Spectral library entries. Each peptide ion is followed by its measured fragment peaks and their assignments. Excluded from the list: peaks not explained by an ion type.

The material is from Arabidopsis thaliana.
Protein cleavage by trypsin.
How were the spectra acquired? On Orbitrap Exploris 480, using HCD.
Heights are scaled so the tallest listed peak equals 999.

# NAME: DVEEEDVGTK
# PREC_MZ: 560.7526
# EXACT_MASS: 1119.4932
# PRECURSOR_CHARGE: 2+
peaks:
m/z 129.103 I 37 = y1-H2O
m/z 130.087 I 21 = y1-NH3
m/z 147.113 I 61 = y1
m/z 187.108 I 999 = a2
m/z 215.103 I 191 = b2
m/z 229.119 I 11 = internal-VE
m/z 231.098 I 12 = internal-EE-CO
m/z 241.083 I 56 = internal-EE-H2O
m/z 245.077 I 25 = internal-ED
m/z 248.161 I 38 = y2
m/z 259.093 I 28 = internal-EE
m/z 287.173 I 17 = y3-H2O
m/z 305.183 I 204 = y3
m/z 326.135 I 11 = b3-H2O
m/z 344.146 I 32 = b3
m/z 356.110 I 13 = internal-EED-H2O
m/z 374.120 I 11 = internal-EED
m/z 386.240 I 12 = y4-H2O
m/z 404.251 I 147 = y4
m/z 473.190 I 13 = b4
m/z 503.164 I 23 = internal-EEED
m/z 519.279 I 78 = y5
m/z 602.232 I 13 = b5
m/z 630.310 I 32 = y6-H2O
m/z 648.321 I 122 = y6
m/z 759.354 I 46 = y7-H2O
m/z 777.364 I 190 = y7
m/z 888.396 I 123 = y8-H2O
m/z 906.407 I 366 = y8
Confidence: 99%

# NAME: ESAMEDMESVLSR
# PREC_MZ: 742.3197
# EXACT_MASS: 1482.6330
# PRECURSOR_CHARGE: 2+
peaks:
m/z 173.129 I 312 = internal-LS-CO
m/z 175.090 I 78 = internal-AM-CO
m/z 175.119 I 162 = y1
m/z 189.088 I 340 = a2
m/z 199.072 I 252 = b2-H2O
m/z 201.124 I 122 = internal-LS
m/z 203.086 I 73 = internal-AM
m/z 217.083 I 158 = b2
m/z 261.091 I 148 = internal-ME
m/z 262.152 I 153 = y2
m/z 270.109 I 363 = b3-H2O
m/z 288.120 I 340 = b3
m/z 375.235 I 206 = y3
m/z 376.118 I 118 = internal-MED
m/z 401.151 I 94 = b4-H2O
m/z 474.304 I 112 = y4
m/z 561.337 I 371 = y5
m/z 690.380 I 371 = y6
m/z 821.420 I 461 = y7
m/z 918.436 I 56 = y8-H2O
m/z 936.447 I 922 = y8
m/z 1047.477 I 153 = y9-H2O
m/z 1065.490 I 999 = y9
m/z 1196.530 I 392 = y10
m/z 1267.574 I 230 = y11
Confidence: 90%

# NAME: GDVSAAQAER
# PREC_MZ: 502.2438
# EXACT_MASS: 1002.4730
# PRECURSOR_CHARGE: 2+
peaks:
m/z 131.082 I 25 = internal-SA-CO
m/z 145.061 I 31 = a2
m/z 159.077 I 50 = internal-SA
m/z 159.113 I 37 = internal-VS-CO
m/z 169.098 I 29 = internal-VS-H2O
m/z 173.056 I 77 = b2
m/z 175.119 I 130 = y1
m/z 187.109 I 91 = internal-VS
m/z 200.104 I 36 = internal-AQ
m/z 230.114 I 34 = internal-SAA
m/z 240.135 I 31 = internal-VSA-H2O
m/z 258.145 I 23 = internal-VSA
m/z 272.126 I 69 = b3
m/z 304.163 I 41 = y2
m/z 341.146 I 44 = b4-H2O
m/z 358.172 I 22 = y3-NH3
m/z 359.156 I 57 = b4
m/z 375.200 I 69 = y3
m/z 486.231 I 36 = y4-NH3
m/z 574.295 I 474 = y5
m/z 628.302 I 28 = y6-NH3
m/z 645.334 I 418 = y6
m/z 714.354 I 43 = y7-H2O
m/z 732.365 I 999 = y7
m/z 831.436 I 70 = y8
Confidence: 99%

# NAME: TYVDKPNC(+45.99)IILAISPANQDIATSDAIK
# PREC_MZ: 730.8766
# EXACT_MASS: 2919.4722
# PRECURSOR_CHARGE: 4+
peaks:
m/z 129.103 I 285 = y1-H2O
m/z 130.087 I 133 = y1-NH3
m/z 136.076 I 220 = immonium Y
m/z 141.103 I 139 = internal-PA-CO
m/z 147.113 I 283 = y1
m/z 169.098 I 175 = internal-PA
m/z 173.129 I 236 = internal-IS-CO
m/z 185.092 I 114 = internal-SP
m/z 185.129 I 146 = internal-LA
m/z 201.124 I 241 = internal-IS
m/z 212.103 I 190 = internal-PN
m/z 227.176 I 109 = internal-II
m/z 237.124 I 766 = a2
m/z 256.131 I 125 = internal-SPA
m/z 265.119 I 449 = b2
m/z 272.162 I 110 = internal-AIS
m/z 283.141 I 275 = internal-PAN
m/z 331.235 I 145 = y3
m/z 375.152 I 112 = internal-ATSD
m/z 411.199 I 114 = internal-PANQ
m/z 484.206 I 149 = b8++
m/z 526.227 I 351 = internal-PANQD
m/z 533.295 I 183 = y5
m/z 540.747 I 306 = b9++
m/z 597.290 I 259 = b10++
m/z 607.311 I 116 = b5
m/z 634.342 I 507 = y6
m/z 653.832 I 123 = b11++
m/z 663.834 I 117 = y13-NH3++
m/z 672.346 I 615 = y13++
m/z 687.368 I 113 = y7-H2O
m/z 705.379 I 999 = y7
m/z 715.864 I 109 = y14++
m/z 716.366 I 154 = y14++ M+1
m/z 818.465 I 382 = y8
m/z 933.492 I 494 = y9
m/z 967.403 I 420 = b8
m/z 1061.545 I 107 = y10
m/z 1080.488 I 525 = b9
m/z 1175.594 I 170 = y11
m/z 1193.571 I 453 = b10
m/z 1246.633 I 110 = y12
m/z 1343.685 I 226 = y13
m/z 1377.702 I 167 = b12
Confidence: 98%

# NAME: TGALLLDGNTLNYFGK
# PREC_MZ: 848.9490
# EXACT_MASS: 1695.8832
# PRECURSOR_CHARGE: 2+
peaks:
m/z 120.081 I 69 = immonium F
m/z 129.103 I 84 = y1-H2O
m/z 130.087 I 32 = y1-NH3
m/z 131.082 I 32 = a2
m/z 136.076 I 102 = immonium Y
m/z 147.113 I 60 = y1
m/z 157.134 I 62 = internal-AL-CO
m/z 159.077 I 289 = b2
m/z 185.129 I 54 = internal-AL
m/z 186.124 I 37 = y2-H2O
m/z 199.181 I 154 = internal-LL-CO
m/z 204.135 I 186 = y2
m/z 212.104 I 40 = b3-H2O
m/z 215.140 I 63 = internal-TL
m/z 216.099 I 55 = internal-NT
m/z 227.176 I 123 = internal-LL
m/z 230.114 I 999 = b3
m/z 242.151 I 78 = internal-GAL
m/z 298.213 I 57 = internal-ALL
m/z 315.204 I 275 = a4
m/z 325.188 I 99 = b4-H2O
m/z 343.199 I 555 = b4
m/z 351.204 I 218 = y3
m/z 355.236 I 46 = internal-GALL
m/z 428.288 I 186 = a5
m/z 438.273 I 142 = b5-H2O
m/z 456.283 I 264 = b5
m/z 514.267 I 151 = y4
m/z 541.373 I 32 = a6
m/z 551.357 I 52 = b6-H2O
m/z 569.369 I 35 = b6
m/z 611.287 I 44 = y5-NH3
m/z 628.312 I 242 = y5
m/z 741.397 I 102 = y6
m/z 842.442 I 87 = y7
m/z 996.485 I 32 = y9-NH3
m/z 1013.508 I 294 = y9
m/z 1111.510 I 69 = y10-NH3
m/z 1128.536 I 418 = y10
m/z 1224.601 I 78 = y11-NH3
m/z 1241.620 I 460 = y11
m/z 1337.678 I 41 = y12-NH3
m/z 1354.704 I 214 = y12
Confidence: 99%

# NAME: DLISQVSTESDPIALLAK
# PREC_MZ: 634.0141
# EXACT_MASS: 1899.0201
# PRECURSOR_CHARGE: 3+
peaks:
m/z 129.103 I 158 = y1-H2O
m/z 200.141 I 167 = y2-H2O
m/z 201.124 I 999 = a2
m/z 213.087 I 110 = internal-DP
m/z 216.099 I 429 = internal-SQ
m/z 218.152 I 198 = y2
m/z 229.119 I 624 = b2
m/z 315.168 I 173 = internal-SQV
m/z 331.235 I 188 = y3
m/z 342.201 I 122 = b3
m/z 363.250 I 435 = y7++
m/z 395.267 I 235 = internal-PIAL
m/z 515.357 I 284 = y5
m/z 656.361 I 193 = b6
m/z 725.495 I 765 = y7
m/z 927.558 I 258 = y9
m/z 1056.589 I 191 = y10
m/z 1244.676 I 137 = y12
Confidence: 99%